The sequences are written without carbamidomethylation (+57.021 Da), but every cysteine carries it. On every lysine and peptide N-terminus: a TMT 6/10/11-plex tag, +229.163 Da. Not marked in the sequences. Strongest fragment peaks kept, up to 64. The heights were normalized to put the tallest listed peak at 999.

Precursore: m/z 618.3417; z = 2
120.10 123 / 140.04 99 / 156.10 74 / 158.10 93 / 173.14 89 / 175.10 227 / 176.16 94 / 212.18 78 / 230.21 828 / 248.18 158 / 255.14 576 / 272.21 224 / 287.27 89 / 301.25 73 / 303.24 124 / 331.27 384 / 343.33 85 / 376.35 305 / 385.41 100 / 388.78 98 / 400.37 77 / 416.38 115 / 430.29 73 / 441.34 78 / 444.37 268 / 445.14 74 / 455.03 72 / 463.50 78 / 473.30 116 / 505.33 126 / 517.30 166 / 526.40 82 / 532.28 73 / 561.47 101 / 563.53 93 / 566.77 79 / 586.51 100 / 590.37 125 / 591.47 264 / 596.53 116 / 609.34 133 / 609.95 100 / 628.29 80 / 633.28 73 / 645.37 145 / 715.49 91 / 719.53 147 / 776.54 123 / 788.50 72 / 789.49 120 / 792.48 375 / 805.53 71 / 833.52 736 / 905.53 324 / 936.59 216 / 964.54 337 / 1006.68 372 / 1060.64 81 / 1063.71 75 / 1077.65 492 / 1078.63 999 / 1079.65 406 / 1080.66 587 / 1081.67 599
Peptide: TIFQGGMPR [confident]
Elemental formula: C52[13C]4H91N14[15N]O14S
Calculated mass: 1234.6695 Da
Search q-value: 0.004
Neutral mass: 1234.669 Da
Peak identities:
Imm-F 120.10
y1-NH3 158.10
y1 175.10
y2 272.21
a1 303.24
b1 331.27
a2 416.38
b2 444.37
y5 517.30
a3 563.53
b3 591.47
parent-H2O^2 609.34
y6-NH3 628.29
y6 645.37
b4 719.53
b5 776.54
y7 792.48
a6 805.53
b6 833.52
y8 905.53
a7 936.59
b7 964.54

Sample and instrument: Species of origin: Homo sapiens. Digested with trypsin. Setup: Orbitrap Fusion, HCD. The fragment scans are low resolution (about ±0.5 m/z).